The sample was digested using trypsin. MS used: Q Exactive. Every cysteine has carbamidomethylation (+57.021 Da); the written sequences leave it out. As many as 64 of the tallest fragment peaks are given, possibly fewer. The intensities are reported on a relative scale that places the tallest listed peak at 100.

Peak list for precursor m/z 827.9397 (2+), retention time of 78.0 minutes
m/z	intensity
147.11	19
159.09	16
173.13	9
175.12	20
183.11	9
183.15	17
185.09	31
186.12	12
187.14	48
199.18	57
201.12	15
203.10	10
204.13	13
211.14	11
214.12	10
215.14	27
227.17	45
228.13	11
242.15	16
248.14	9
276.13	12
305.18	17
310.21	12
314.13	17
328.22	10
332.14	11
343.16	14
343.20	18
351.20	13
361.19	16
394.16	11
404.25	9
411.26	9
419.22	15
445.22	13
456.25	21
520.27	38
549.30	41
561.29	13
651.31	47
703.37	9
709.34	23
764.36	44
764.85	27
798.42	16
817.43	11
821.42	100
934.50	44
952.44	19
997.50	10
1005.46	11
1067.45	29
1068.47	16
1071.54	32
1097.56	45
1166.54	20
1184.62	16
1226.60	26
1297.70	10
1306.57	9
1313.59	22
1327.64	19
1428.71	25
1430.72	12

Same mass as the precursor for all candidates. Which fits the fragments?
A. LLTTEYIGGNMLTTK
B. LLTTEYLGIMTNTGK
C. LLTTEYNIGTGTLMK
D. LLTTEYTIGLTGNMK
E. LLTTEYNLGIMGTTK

Chosen: B (LLTTEYLGIMTNTGK).

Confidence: 99%
Identified fragments:
y1: 147.11
int TT-H2O: 185.09
y2-H2O: 186.12
int LT-CO: 187.14
a2: 199.18
int TT: 203.10
y2: 204.13
int LT: 215.14
b2: 227.17
y3: 305.18
b3-H2O: 310.21
int TTE-H2O: 314.13
b3: 328.22
int TTE: 332.14
int TEY: 394.16
b4-H2O: 411.26
y4: 419.22
y5: 520.27
y6: 651.31
b6-H2O: 703.37
y8: 821.42
y9: 934.50
y10: 1097.56
y11: 1226.60
y12: 1327.64
y13: 1428.71